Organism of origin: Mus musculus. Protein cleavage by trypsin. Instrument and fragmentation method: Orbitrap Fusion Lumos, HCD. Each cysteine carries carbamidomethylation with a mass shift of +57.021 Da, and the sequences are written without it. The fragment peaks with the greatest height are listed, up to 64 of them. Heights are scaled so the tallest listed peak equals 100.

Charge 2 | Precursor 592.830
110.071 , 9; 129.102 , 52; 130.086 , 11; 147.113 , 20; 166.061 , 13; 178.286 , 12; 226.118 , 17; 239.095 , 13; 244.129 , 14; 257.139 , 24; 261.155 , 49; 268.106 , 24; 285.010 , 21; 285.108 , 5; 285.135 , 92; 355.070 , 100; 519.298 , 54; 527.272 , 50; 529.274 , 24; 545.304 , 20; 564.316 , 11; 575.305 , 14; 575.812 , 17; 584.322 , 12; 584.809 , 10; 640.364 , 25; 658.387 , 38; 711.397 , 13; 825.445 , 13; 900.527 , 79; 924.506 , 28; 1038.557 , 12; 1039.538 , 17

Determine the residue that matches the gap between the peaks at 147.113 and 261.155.
Observed 114.042, residue mass 114.043, matched to asparagine (N).

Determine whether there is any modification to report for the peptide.
Yes. Mods: a diglycine remnant of ubiquitin on K3.

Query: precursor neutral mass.
1183.645 Da, i.e. (m/z − 1.00728) × 2.

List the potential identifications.
* FHK(gg)IANVNK - 99%

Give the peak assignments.
b2 = 285.135, y7 = 900.527, y8^2 = 519.298, y1-H2O = 129.102, b3 = 527.272, y2 = 261.155, y6 = 658.387, b7 = 924.506, b4 = 640.364, a2 = 257.139, y5 = 545.304, y1 = 147.113, y2-NH3 = 244.129, b5 = 711.397, b6 = 825.445, b8 = 1038.557, precursor-NH3^2 = 584.322, y1-NH3 = 130.086, H immonium = 110.071

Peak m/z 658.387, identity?
m/z 658.387 is labelled y6, which refers to the last 6 residues (IANVNK), charge 1+.

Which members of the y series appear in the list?
y1, y2, y5, y6, y7 and y8.

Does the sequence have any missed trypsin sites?
No missed cleavages.